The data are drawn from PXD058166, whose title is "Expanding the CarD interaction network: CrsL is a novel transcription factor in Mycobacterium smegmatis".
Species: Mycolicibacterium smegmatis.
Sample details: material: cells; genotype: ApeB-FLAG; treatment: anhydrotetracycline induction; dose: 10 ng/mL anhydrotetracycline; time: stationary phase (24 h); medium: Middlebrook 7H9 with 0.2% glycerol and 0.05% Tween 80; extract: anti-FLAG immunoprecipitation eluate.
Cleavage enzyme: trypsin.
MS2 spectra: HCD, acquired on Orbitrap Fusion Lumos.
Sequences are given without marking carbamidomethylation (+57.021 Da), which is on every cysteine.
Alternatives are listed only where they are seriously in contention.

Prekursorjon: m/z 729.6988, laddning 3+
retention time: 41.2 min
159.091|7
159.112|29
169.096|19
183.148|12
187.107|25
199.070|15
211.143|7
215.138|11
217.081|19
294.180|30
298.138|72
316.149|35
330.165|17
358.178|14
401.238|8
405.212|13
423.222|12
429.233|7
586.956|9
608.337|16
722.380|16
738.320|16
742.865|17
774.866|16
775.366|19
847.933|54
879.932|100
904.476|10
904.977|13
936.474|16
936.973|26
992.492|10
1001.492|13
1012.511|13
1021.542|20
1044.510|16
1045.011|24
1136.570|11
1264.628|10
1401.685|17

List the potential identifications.
VSELPIM(+15.99)HQDWLNGKEFK (prob. 0.98)

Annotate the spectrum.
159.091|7 imm. W
159.112|29 a2
169.096|19 b2-H2O
183.148|12 internal LP-CO
187.107|25 b2
199.070|15 internal SE-H2O
211.143|7 internal LP
215.138|11 n/a
217.081|19 internal SE
294.180|30 y2
298.138|72 b3-H2O
316.149|35 b3
330.165|17 internal SEL
358.178|14 internal PIM(+15.99)
401.238|8 a4
405.212|13 y3-H2O
423.222|12 y3
429.233|7 b4
586.956|9 n/a
608.337|16 y5
722.380|16 y6
738.320|16 internal PIM(+15.99)HQD
742.865|17 y12-CH4SO^2
774.866|16 y12^2
775.366|19 y12^2 M+1
847.933|54 y14-CH4SO^2
879.932|100 y14^2
904.476|10 y15-CH4SO^2
904.977|13 y15-CH4SO^2 M+1
936.474|16 y15^2
936.973|26 y15^2 M+1
992.492|10 n/a
1001.492|13 n/a
1012.511|13 y17-CH4SO^2
1021.542|20 y8
1044.510|16 y17^2
1045.011|24 y17^2 M+1
1136.570|11 y9
1264.628|10 y10
1401.685|17 y11

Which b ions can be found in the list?
b2, b3 and b4.

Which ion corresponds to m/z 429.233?
At m/z 429.233 the ion is b4, which denotes the first 4 residues (VSEL), charge 1+.

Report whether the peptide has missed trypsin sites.
No cut occurred after K15, so the count is 1.